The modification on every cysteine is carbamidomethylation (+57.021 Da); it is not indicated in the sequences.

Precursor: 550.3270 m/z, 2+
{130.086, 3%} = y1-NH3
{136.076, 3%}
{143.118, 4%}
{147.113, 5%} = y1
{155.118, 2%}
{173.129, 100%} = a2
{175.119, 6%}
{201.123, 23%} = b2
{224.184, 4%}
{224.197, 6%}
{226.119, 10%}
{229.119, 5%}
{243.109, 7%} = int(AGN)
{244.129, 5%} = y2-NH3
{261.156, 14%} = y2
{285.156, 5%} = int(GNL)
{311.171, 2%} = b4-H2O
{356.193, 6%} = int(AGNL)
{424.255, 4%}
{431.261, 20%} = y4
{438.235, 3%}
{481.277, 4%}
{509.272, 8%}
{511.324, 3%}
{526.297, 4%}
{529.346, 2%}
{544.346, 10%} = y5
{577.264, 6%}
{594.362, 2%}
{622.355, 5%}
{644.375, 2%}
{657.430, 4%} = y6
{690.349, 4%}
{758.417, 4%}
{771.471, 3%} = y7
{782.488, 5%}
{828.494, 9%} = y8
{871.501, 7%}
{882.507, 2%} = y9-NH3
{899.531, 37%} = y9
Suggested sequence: TVAGNLLGINK
Chance of being right: 0.99
Formula: C48H86N14O15
Calculated mass: 1098.6397 Da
Precursor error: -0.2 ppm
Share of listed intensity explained: 72%
Taxon: Cajanus cajan
Residues whose order the peaks leave open: T1-V2, G8-I9

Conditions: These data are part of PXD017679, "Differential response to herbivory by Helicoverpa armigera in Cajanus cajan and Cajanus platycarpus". Species sampled: Cajanus cajan. Sample details: material: leaf. Protein digestion was performed with trypsin. Measured on Q Exactive HF.